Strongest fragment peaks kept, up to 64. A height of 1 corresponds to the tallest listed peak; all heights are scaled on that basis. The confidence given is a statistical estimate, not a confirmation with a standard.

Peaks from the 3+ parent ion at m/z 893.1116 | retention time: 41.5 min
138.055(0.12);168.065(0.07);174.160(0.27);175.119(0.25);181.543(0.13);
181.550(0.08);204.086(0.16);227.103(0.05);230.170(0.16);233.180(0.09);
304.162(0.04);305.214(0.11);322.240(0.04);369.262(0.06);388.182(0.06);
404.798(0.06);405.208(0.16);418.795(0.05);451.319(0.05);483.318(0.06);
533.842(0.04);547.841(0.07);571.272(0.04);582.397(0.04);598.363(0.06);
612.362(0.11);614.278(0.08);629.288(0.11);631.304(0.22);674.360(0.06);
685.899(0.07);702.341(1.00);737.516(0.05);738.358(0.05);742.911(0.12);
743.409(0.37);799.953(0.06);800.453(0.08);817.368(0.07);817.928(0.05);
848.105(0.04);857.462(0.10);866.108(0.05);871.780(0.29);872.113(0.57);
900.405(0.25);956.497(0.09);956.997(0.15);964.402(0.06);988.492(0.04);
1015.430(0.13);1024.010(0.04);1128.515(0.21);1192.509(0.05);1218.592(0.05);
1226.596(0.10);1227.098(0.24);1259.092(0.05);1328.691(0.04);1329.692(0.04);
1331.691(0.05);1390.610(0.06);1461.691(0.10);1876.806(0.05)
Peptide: (+304.21)-K(+304.21)VQ(+0.98)EEFDIDM(+15.99)DAPETER
Match probability: 99%
Modified residues: a TMTpro tag on the N-terminus, a TMTpro tag on K1, deamidation on Q3 and oxidation on M10 | Monoisotopic mass: 2676.3086 Da | Explained intensity: 63% | Neutral mass: 2676.313 Da
Ions assigned: 702.341: y6 | 872.113: precursor-CH4SO^3+ isotope | 743.409: b7^2+ | 871.780: precursor-CH4SO^3+ | 900.405: y8-CH4SO | 175.119: y1 | 631.304: y5 | 1128.515: y10-CH4SO | 405.208: y3 | 1015.430: y9-CH4SO | 612.362: b5^2+ | 305.214: intact tag | 857.462: b9^2+ | 614.278: y5-NH3 | 800.453: b8^2+ isotope | 547.841: b4^2+ | 685.899: b6^2+ | 817.368: y7 | 388.182: y3-NH3 | 964.402: y8 | 483.318: b3^2+ | 369.262: b1^2+ | 1390.610: y12-CH4SO | 799.953: b8^2+ | 1876.806: y16-CH4SO | 418.795: b2^2+ | 1192.509: y10 | 737.516: b1 | 304.162: y2 | 988.492: b11^2+ | 1024.010: b12^2+

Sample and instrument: The origin of the sample is Mus musculus. Recorded for this sample: material: cerebellum; tmt mix: wild type and Fmr1 knockout. Proteolysis was carried out with trypsin. MS instrument: Orbitrap Eclipse | fragmentation: HCD.